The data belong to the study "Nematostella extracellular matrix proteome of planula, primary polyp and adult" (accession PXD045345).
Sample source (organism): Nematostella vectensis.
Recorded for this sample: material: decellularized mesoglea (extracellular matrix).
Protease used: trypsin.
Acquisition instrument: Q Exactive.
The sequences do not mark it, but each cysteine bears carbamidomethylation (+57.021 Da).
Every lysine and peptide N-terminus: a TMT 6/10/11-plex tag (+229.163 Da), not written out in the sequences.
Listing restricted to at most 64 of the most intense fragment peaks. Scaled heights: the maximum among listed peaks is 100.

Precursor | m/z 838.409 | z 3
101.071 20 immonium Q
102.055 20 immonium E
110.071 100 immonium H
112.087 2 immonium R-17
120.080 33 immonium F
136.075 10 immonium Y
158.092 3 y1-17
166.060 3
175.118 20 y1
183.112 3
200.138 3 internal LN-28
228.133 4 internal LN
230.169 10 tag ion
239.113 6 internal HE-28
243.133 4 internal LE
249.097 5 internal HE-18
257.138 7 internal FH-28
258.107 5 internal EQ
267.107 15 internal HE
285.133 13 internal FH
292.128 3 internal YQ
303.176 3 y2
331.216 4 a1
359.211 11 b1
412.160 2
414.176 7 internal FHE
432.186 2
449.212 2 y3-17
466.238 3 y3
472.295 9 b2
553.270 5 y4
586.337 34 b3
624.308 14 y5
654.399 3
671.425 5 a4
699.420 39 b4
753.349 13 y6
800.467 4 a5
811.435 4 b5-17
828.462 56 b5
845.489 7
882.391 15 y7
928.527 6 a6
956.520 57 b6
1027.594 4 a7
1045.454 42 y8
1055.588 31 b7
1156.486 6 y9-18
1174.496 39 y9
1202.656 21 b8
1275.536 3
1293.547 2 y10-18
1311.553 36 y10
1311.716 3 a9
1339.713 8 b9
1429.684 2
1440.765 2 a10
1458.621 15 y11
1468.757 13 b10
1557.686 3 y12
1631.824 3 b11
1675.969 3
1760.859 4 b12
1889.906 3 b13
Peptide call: ELNLEQVFHEYEEASYQR
Conf.: very high, 99%
Could also be: none
Matched intensity: 97%
Backbone bonds with an ion: 17 of 17
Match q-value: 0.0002
Source protein: Farnesyl pyrophosphate synthase (NEMVEDRAFT_v1g185913, A7S5I7)
Position in protein: 309-326
Organism: Nematostella vectensis
Precursor neutral mass: 2512.205 Da
Stretches of unproven order: none